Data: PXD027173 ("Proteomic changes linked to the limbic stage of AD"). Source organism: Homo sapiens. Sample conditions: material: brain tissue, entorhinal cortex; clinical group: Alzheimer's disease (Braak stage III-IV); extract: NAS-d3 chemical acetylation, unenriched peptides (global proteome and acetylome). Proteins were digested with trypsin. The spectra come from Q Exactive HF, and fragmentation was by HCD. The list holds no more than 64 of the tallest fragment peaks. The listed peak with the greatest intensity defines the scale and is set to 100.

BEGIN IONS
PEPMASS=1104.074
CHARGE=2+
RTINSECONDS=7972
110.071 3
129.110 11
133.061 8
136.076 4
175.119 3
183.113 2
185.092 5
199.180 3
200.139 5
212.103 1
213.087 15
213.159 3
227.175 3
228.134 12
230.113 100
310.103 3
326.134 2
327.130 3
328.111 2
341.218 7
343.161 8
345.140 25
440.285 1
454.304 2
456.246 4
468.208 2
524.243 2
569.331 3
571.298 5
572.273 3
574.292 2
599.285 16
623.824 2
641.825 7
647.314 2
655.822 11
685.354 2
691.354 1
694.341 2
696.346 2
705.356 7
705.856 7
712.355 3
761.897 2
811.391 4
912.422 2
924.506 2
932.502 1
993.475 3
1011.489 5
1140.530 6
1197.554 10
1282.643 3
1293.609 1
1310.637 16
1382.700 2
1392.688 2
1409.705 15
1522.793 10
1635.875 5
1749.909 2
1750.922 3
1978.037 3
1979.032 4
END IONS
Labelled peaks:
y2+	230.11
y3+	345.14
b12+	1310.64
b13+	1409.71
y2-NH3+	213.09
internal LN	228.13
b12++	655.82
b14+	1522.79
b11+	1197.55
y1+	133.06
internal NID	343.16
internal LIN	341.22
b13++ M+1	705.86
b13++	705.36
b10+	1140.53
b15+	1635.88
b9+	1011.49
internal LN-CO	200.14
internal INID	456.25
b18+ M+1	1979.03
imm(Y)	136.08
imm(H)	110.07
internal LI-CO	199.18
y3-H2O+	327.13
a12+	1282.64
internal LI	227.18
b18+	1978.04
b16+ M+1	1750.92
b9-H2O+	993.48
internal LV	213.16
b12-NH3++	647.31
b16+	1749.91
y3-NH3+	328.11
b6+	696.35
y6+	685.35
b14++	761.90
internal LINI	454.30
b8+	912.42
b13-NH3+	1392.69
b12-NH3+	1293.61
y2-H2O+	212.10
internal VLIN	440.29
Best match: YALNHPDTVEGLVLINIDPN
Posterior probability: 0.99
Next best: n/a
Molecular formula: C99H155N25O32
Calculated monoisotopic mass: 2206.1270 Da
Matched intensity: 81%
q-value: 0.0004
Protein: Protein NDRG2 (NDRG2, Q9UN36)
Location: 155-174
Organism: Homo sapiens
Observed mass: 2206.133 Da
Termini: one end was not made by the enzyme